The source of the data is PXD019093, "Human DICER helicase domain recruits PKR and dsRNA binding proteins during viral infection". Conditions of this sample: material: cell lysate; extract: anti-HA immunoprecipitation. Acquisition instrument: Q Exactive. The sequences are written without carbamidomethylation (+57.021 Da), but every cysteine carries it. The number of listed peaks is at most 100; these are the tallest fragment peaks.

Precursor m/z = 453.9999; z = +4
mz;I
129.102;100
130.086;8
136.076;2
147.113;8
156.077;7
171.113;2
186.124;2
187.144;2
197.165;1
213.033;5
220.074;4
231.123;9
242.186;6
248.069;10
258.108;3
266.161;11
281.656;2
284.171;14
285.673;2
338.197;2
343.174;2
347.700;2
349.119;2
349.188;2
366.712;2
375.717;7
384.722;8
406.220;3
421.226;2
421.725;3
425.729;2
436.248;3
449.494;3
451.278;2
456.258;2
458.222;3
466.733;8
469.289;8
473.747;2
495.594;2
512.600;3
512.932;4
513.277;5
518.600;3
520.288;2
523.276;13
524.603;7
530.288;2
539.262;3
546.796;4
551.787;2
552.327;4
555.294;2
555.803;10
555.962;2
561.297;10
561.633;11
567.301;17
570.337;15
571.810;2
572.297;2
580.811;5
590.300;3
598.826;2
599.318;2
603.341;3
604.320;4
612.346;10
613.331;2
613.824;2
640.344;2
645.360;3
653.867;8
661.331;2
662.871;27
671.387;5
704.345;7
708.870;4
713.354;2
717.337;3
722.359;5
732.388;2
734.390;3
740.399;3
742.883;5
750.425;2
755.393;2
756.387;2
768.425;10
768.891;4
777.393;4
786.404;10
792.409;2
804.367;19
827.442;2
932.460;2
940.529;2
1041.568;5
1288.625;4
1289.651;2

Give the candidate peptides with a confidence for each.
IKSCTLARDPTTGKHK (99%)

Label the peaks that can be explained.
y1-H2O = 129.10 | y12++ = 662.87 | y15+++ = 567.30 | y5 = 570.34 | y2 = 284.17 | b9++ = 523.28 | y2-H2O = 266.16 | int SC = 248.07 | y10++ = 555.80 | y14++ = 786.40 | y7 = 768.43 | y11++ = 612.35 | y4 = 469.29 | y7++ = 384.72 | y12-H2O++ = 653.87 | y1 = 147.11 | y1-NH3 = 130.09 | y14+++ = 524.60 | y7-H2O++ = 375.72 | b2 = 242.19 | y13++ = 742.88 | y6 = 671.39 | y14-H2O++ = 777.39 | y5-H2O = 552.33 | y10-H2O++ = 546.80 | int SC-CO = 220.07 | y11-H2O++ = 603.34 | b5 = 590.30 | parent-H2O++++ = 449.49 | int GK = 186.12 | y4-H2O = 451.28 | int LARD = 456.26 | int ARD = 343.17 | b11-H2O++ = 613.33 | b5-H2O = 572.30 | b9+++ = 349.19 | b10++ = 571.81 | y9++ = 520.29 | int SCT = 349.12 | y7-H2O = 750.43 | y5++ = 285.67 | b11-NH3++ = 613.82 | y13+++ = 495.59 | y15++++ = 425.73